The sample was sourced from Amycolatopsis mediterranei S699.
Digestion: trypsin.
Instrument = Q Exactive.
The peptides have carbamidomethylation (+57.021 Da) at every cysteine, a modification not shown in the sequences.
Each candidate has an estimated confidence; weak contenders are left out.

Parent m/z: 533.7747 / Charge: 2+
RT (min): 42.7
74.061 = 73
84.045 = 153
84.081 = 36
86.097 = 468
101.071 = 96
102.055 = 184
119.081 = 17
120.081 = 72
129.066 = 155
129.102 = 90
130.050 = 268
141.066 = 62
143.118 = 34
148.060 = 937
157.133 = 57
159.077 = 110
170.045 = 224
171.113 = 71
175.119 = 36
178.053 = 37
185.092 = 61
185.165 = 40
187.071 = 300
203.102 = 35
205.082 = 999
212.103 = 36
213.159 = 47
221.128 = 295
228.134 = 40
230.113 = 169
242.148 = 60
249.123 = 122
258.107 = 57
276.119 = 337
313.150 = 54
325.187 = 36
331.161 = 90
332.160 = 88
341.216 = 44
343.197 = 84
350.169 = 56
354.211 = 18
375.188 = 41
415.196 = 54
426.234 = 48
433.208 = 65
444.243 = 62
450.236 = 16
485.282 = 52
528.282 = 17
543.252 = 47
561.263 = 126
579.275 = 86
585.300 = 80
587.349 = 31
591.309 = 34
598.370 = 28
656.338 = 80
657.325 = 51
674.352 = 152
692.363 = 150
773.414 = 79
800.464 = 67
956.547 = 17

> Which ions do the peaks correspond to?
148.060 is y1 +E, 205.082 is y2 +G, 276.119 is y3 +A, 375.188 is y4 +V, 249.123 is b2 +TF, 350.169 is b3 +T, 579.275 is b5 +TQ, 692.363 is b6 +L, 130.050 is y1-H2O, 187.071 is y2-H2O, 258.107 is y3-H2O, 332.160 is b3-H2O, 433.208 is b4-H2O, 561.263 is b5-H2O, 674.352 is b6-H2O, 773.414 is b7-H2O, 74.061 is a1, 221.128 is a2, 129.066 is internal AG, 143.118 is internal VA-CO, 171.113 is internal VA, 185.092 is internal TT-H2O, 185.165 is internal LV-CO, 203.102 is internal TT, 212.103 is internal TQ-H2O, 213.159 is internal LV, 228.134 is internal VAG, 230.113 is internal TQ, 242.148 is internal QL, 313.150 is internal TTQ-H2O, 325.187 is internal TQL-H2O, 331.161 is internal TTQ, 341.216 is internal QLV, 343.197 is internal TQL, 444.243 is internal TTQL, 84.045 is immonium E-H2O, 86.097 is immonium L/I, 101.071 is immonium Q, 102.055 is immonium E, 120.081 is immonium F

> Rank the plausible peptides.
TFTTQLVAGE
Match confidence: confident, 99%

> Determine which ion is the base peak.
For m/z 205.082, the assignment is y2: the last 2 residues (GE), charge 1+.

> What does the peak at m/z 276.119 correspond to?
The signal at m/z 276.119 corresponds to y3, namely the last 3 residues (AGE), charge 1+.